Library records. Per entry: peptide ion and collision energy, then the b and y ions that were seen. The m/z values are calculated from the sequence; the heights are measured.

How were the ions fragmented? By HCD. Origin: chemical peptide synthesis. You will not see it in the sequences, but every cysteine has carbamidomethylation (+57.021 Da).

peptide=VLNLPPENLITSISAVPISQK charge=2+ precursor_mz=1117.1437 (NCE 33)
147.113	4	y1
213.160	25	b2
275.171	4	y2
327.203	78	b3
362.203	24	y3
440.287	7	b4
475.287	3	y4
537.340	3	b5
572.340	100	y5
671.409	9	y6
742.446	4	y7
763.435	2	b7
829.478	14	y8
877.478	2	b8
897.504	53	y17²⁺
942.562	4	y9
990.562	4	b9
1029.594	8	y10
1130.642	16	y11
1243.726	8	y12
1356.810	3	y13
1470.853	2	y14
1696.948	6	y16
1794.001	20	y17

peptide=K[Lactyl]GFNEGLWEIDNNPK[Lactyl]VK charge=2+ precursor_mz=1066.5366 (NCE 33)
147.113	8	y1
246.181	7	y2
258.145	33	b2
405.213	51	b3
446.297	8	y3
519.256	18	b4
543.350	100	y4
648.299	15	b5
657.393	17	y5
705.320	6	b6
738.344	2	b12²⁺
771.436	28	y6
818.404	6	b7
886.463	45	y7
999.547	39	y8
1004.484	6	b8
1128.589	44	y9
1133.526	7	b9
1314.669	69	y10
1427.753	11	y11
1484.774	31	y12
1613.817	9	y13
1727.860	6	y14
1931.950	3	y16

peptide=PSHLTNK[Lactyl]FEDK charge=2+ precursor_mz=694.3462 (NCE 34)
147.113	25	y1
185.092	7	b2
262.140	44	y2
322.151	34	b3
391.182	15	y3
425.725	5	b7²⁺
435.235	14	b4
477.232	2	y7²⁺
536.283	6	b5
538.251	23	y4
602.304	56	y9²⁺
645.820	26	y10²⁺
650.326	8	b6
738.367	13	y5
850.442	15	b7
852.410	22	y6
953.457	100	y7
997.510	6	b8
1066.542	76	y8
1126.553	7	b9
1203.600	13	y9
1241.580	7	b10
1290.632	10	y10

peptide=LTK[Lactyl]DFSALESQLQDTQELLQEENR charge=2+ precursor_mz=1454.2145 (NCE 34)
175.119	27	y1
215.139	6	b2
289.162	50	y2
415.255	8	b3
418.204	44	y3
530.282	35	b4
547.247	67	y4
675.306	91	y5
677.350	8	b5
764.383	4	b6
788.390	100	y6
835.420	19	b7
901.474	65	y7
948.504	10	b8
980.466	6	y16²⁺
1030.516	45	y8
1060.523	3	b18²⁺
1077.546	7	b9
1158.575	27	y9
1164.578	3	b10
1259.623	75	y10
1292.637	6	b11
1374.650	56	y11
1405.721	3	b12
1502.708	55	y12
1615.792	43	y13
1743.851	14	y14
1830.883	37	y15
1959.925	20	y16

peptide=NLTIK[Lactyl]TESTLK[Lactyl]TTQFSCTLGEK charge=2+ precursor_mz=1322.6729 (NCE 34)
147.113	19	y1
228.134	100	b2
329.182	69	b3
333.177	66	y3
442.266	15	b4
446.261	38	y4
547.309	29	y5
642.382	23	b5
743.430	13	b6

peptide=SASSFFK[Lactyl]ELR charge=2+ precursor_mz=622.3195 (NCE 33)
159.076	49	b2
175.119	41	y1
246.108	9	b3
288.203	26	y2
382.719	10	y5²⁺
417.246	24	y3
456.253	10	y6²⁺
480.209	2	b5
617.362	53	y4
764.430	100	y5
911.499	60	y6
998.531	56	y7
1085.563	71	y8

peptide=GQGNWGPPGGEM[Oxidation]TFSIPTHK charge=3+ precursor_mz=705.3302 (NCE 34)
147.113	21	y1
186.087	35	b2
243.109	14	b3
284.172	23	y2
385.219	7	y3
482.272	100	y4
543.231	8	b5
595.356	9	y5
682.388	32	y6
709.343	15	y13²⁺
757.869	44	y14²⁺
786.380	12	y15²⁺
829.457	25	y7
930.504	15	y8
1320.625	9	y12
1417.678	24	y13

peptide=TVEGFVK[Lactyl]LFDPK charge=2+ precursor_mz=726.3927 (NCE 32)
147.113	15	y1
201.123	2	b2
244.166	100	y2
330.166	1	b3
359.193	1	y3
387.187	28	b4
506.261	3	y4
534.256	26	b5
547.300	1	b9²⁺
619.345	1	y5
626.335	1	y10²⁺
633.324	29	b6
653.340	1	b11²⁺
833.440	1	b7
946.524	1	b8
1208.620	1	b10

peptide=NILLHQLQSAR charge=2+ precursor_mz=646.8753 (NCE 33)
175.119	21	y1
228.134	71	b2
246.156	3	y2
333.188	5	y3
341.218	42	b3
420.228	47	y7²⁺
454.302	3	b4
461.247	11	y4
476.770	14	y8²⁺
533.312	21	y9²⁺
574.331	25	y5
589.854	7	y10²⁺
591.361	6	b5
702.389	55	y6
719.420	6	b6
832.504	2	b7
839.448	100	y7
952.532	66	y8
1065.616	52	y9

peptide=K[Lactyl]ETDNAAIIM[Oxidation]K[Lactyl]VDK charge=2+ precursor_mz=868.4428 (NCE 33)
147.113	19	y1
262.140	38	y2
330.166	100	b2
361.208	30	y3
431.214	54	b3
546.241	23	b4
561.324	58	y4
660.284	11	b5
708.360	61	y5
731.321	26	b6
802.358	10	b7
821.444	85	y6
915.442	6	b8
934.528	65	y7
1005.565	88	y8
1028.526	3	b9
1076.602	43	y9
1175.561	4	b10
1190.645	27	y10
1305.672	26	y11
1406.720	60	y12
1535.762	12	y13

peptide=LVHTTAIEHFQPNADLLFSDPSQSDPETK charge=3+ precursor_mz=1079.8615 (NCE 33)
147.113	8	y1
248.160	19	y2
350.219	36	b3
451.266	15	b4
474.256	95	y4
501.772	13	b9²⁺
589.283	11	y5
623.351	11	b6
639.336	13	b11²⁺
676.315	6	y6
837.915	44	b15²⁺
865.478	14	b8
894.457	15	b16²⁺
988.458	100	y9
1103.485	17	y10
1149.605	12	b10
1190.517	34	y11
1277.664	45	b11
1337.586	41	y12

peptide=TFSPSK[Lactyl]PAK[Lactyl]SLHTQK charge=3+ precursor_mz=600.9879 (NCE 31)
147.113	44	y1
249.123	100	b2
275.171	11	y2
336.155	20	b3
357.201	38	y6²⁺
376.219	18	y3
457.259	1	y7²⁺
492.777	3	y8²⁺
513.278	27	y4
541.304	60	y9²⁺
626.362	1	y5
641.362	27	y10²⁺
644.843	3	b11²⁺
684.878	18	y11²⁺
713.394	36	y6
733.404	79	y12²⁺
776.920	58	y13²⁺
817.409	1	b7
888.446	7	b8
913.510	16	y7
984.547	2	y8
1081.600	95	y9
1281.716	5	y10
1288.678	1	b11
1368.748	5	y11